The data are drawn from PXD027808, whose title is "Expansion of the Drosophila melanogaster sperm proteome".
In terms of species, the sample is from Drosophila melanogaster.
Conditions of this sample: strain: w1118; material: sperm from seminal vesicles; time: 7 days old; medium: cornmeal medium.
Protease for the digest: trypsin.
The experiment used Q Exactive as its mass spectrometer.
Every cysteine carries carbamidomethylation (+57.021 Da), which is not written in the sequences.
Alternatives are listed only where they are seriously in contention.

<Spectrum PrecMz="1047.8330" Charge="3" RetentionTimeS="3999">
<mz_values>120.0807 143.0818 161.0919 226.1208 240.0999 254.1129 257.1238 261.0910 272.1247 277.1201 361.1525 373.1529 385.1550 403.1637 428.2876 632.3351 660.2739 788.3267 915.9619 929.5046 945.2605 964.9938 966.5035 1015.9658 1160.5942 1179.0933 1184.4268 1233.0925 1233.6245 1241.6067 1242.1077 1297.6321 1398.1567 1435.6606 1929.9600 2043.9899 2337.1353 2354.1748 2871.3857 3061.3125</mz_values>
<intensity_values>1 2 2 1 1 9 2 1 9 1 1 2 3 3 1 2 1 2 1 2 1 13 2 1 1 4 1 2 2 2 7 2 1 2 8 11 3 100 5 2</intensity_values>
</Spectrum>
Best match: (ac)-TQMEQQPNVDVRPQLAQCQMELTQAR (40%)
Neutral mass: 3140.477 Da
Fragment ions: y20 (2354.1748) | y16^2+ (964.9938) | y17 (2043.9899) | b2-18 (254.1129) | b2 (272.1247) | b3 (403.1637) | y20-17 (2337.1353) | b3-18 (385.1550) | b6 (788.3267) | y21^2+ (1241.6067) | y21-17^2+ (1233.0925) | internal QQ (257.1238) | internal QP (226.1208) | b5 (660.2739) | internal ME (261.0910)